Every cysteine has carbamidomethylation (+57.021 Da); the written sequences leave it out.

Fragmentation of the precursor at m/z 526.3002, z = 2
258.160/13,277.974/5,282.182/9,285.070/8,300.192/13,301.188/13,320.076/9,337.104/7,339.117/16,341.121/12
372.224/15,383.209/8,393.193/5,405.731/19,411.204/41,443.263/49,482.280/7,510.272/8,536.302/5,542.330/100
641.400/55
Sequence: [Gln->pyro-Glu]-QLWVVAAGPK 99%
Modified residues: cyclisation to pyroglutamate on the N-terminus
Molecular formula: C51H78N12O12
Mass error: -0.4 ppm
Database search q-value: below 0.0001
From protein: 3-hydroxyisobutyrate dehydrogenase family protein (MXAN_4748, Q1D363)
Protein's organism: Myxococcus xanthus
Measured neutral mass: 1050.586 Da
Order not fixed by the main ion series: Q1-W3, G8-K10
Peaks accounted for:
| m/z | ion |
|---|---|
| 301.188 | y3 |
| 372.224 | y4 |
| 443.263 | y5 |
| 542.330 | y6 |
| 641.400 | y7 |
| 411.204 | b3 |
| 510.272 | b4 |
| 405.731 | y8-NH3++ |
| 393.193 | b3-H2O |
| 383.209 | a3 |
| 482.280 | a4 |

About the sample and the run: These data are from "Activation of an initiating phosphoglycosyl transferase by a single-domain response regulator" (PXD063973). This one is from Myxococcus xanthus DK 1622. Sample details: strain: DK1622 background; material: cells. The proteins underwent trypsin digestion. Note that the data were acquired on Orbitrap Exploris 480 with HCD fragmentation.